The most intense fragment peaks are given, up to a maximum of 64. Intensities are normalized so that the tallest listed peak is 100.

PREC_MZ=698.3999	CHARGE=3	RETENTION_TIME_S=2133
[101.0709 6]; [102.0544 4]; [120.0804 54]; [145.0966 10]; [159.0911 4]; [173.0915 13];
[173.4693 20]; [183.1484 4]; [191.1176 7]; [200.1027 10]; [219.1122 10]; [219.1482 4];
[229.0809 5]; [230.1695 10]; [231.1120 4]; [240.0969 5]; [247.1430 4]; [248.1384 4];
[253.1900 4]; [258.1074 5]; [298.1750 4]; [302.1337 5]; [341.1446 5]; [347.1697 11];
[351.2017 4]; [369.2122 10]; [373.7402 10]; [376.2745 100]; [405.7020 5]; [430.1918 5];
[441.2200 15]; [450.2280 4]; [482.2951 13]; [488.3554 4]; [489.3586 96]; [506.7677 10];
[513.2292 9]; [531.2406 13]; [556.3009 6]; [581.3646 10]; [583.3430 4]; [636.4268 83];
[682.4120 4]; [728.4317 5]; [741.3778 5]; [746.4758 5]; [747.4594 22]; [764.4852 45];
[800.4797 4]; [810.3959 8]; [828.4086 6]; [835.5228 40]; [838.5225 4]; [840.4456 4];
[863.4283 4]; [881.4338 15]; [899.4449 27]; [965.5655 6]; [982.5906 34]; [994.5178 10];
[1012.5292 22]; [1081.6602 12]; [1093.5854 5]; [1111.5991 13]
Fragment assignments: 376.2745: y1 | 489.3586: y2 | 636.4268: y3 | 120.0804: immonium F | 764.4852: y4 | 835.5228: y5 | 982.5906: y6 | 899.4449: b9 | 747.4594: y4-NH3 | 1012.5292: b10 | 881.4338: b9-H2O | 1111.5991: b11 | 482.2951: int(PLSAL) | 173.0915: b2 | 531.2406: b5 | 1081.6602: y7 | 347.1697: int(FAQ) | 369.2122: int(PLSA) | 230.1695: intact tag | 994.5178: b10-H2O | 219.1122: int(FA) | 581.3646: int(PLSALV) | 145.0966: a2 | 200.1027: int(AQ) | 513.2292: b5-H2O | 810.3959: b8-H2O | 191.1176: int(FA-CO) | 828.4086: b8 | 965.5655: y6-NH3 | 101.0709: immonium Q | 746.4758: y4-H2O | 302.1337: b3 | 430.1918: b4 | 258.1074: int(EQ) | 1093.5854: b11-H2O | 741.3778: b7 | 240.0969: int(EQ-H2O) | 298.1750: int(PLS) | 219.1482: int(VF-CO) | 102.0544: immonium E | 247.1430: int(VF)
Putative IDs:
  TAEQTPLSALVFAQFIK[TMT6plex], very strong
Calculated monoisotopic mass: 2092.1771 Da | Bond coverage: 14 of 16 | Protein: aldehyde dehydrogenase (NAD(+)) (CTHT_0006570, G0RYG1) | Species: Chaetomium thermophilum | Order taken from the database: T1-A2, P6-L7

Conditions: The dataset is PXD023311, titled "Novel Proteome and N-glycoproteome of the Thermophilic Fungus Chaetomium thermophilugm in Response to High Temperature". The analysed material came from Thermochaetoides thermophila. Experimental condition: strain: CGMCC 3.17990; material: mycelium; medium: CCM medium; time: 3 days growth; temperature: 30, 50 and 55 °C mixed in one TMT set; fraction: 1. The proteins had been digested by trypsin. Acquisition details: instrument Q Exactive Plus, fragmentation HCD.